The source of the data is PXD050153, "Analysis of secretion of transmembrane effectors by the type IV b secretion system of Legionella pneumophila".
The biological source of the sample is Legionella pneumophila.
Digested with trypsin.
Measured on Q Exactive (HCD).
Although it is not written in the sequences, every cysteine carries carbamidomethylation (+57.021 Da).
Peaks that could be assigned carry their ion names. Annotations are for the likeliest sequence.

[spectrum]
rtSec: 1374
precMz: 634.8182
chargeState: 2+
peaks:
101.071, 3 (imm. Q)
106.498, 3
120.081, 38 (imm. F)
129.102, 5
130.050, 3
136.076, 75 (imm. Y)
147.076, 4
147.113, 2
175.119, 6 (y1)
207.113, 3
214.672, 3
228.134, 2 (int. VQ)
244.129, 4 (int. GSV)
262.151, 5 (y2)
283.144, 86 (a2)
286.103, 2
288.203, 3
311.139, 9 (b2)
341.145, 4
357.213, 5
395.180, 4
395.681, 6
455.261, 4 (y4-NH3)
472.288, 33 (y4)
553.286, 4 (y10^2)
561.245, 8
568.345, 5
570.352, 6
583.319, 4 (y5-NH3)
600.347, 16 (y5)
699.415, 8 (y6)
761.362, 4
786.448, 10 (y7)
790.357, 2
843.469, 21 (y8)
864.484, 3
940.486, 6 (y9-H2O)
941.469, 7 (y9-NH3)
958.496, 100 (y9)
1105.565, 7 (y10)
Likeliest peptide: YFN[Deamidated]GSVQPISR
Conf.: secure
Lower-ranked matches: none
Mods: deamidation on N3
Elemental formula: C57H85N15O18
Theoretical neutral mass: 1267.6197 Da
Explained intensity: 86%
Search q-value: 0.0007
Precursor neutral mass: 1267.622 Da